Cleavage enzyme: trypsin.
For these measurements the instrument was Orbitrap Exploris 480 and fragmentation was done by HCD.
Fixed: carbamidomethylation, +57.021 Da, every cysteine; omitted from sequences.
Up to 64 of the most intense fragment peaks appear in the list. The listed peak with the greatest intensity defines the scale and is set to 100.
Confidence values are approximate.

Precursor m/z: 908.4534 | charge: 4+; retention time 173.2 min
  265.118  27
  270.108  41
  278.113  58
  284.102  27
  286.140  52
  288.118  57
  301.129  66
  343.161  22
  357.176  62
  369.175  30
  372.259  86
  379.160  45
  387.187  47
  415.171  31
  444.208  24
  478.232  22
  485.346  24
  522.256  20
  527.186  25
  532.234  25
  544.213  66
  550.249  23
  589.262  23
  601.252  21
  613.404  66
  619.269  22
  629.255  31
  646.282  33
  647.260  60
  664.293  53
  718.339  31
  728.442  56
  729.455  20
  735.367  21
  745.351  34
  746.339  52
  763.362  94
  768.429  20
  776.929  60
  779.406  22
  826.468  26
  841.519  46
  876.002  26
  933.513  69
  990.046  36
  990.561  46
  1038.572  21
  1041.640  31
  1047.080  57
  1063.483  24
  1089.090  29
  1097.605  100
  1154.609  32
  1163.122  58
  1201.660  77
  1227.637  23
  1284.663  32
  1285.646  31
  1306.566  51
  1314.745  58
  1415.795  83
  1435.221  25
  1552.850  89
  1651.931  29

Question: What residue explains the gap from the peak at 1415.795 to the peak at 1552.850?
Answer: The spacing comes out at 137.055. That corresponds to histidine (H), residue mass 137.059.

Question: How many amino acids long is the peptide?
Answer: Length: 32 residues.

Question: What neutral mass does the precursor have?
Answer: A neutral mass of 3629.784 Da follows from (m/z − 1.00728) × 4.

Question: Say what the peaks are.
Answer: {"265.118": "int(TY)", "270.108": "int(GET-18)", "278.113": "int(YN)", "286.140": "b3", "288.118": "int(GET)", "301.129": "int(WN)", "343.161": "int(NLD)", "357.176": "int(LDQ)", "369.175": "b4-18", "372.259": "y3", "379.160": "int(TYN)", "387.187": "b4", "415.171": "int(GGWN)", "444.208": "int(TNLD)", "478.232": "int(TYNV)", "485.346": "y4", "522.256": "a5", "532.234": "b5-18", "550.249": "b5", "613.404": "y5", "646.282": "b6-18", "647.260": "b6-17", "664.293": "b6", "735.367": "a7", "745.351": "b7-18", "746.339": "b7-17", "763.362": "b7", "776.929": "y13^2+", "826.468": "y14^2+", "841.519": "y7", "876.002": "y15^2+", "933.513": "y16^2+", "990.046": "y17^2+", "1038.572": "y18-17^2+", "1041.640": "y9", "1047.080": "y18^2+", "1063.483": "b10", "1089.090": "y19-17^2+", "1097.605": "y19^2+", "1154.609": "y20-17^2+", "1163.122": "y20^2+", "1201.660": "y10", "1227.637": "y21^2+", "1284.663": "y22^2+", "1306.566": "b12", "1314.745": "y11", "1415.795": "y12", "1552.850": "y13", "1651.931": "y14"}

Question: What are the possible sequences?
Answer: VGETYNVGGWNEMTNLDVVHTICSLLDQLKPK, probability 99%

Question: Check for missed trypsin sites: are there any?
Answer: Zero missed sites.

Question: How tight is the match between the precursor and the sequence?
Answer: Error -0.4 ppm vs. calculated m/z 908.4537.

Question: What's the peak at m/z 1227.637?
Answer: m/z 1227.637: y21^2+, the last 21 residues (EMTNLDVVHTICSLLDQLKPK), charge 2+.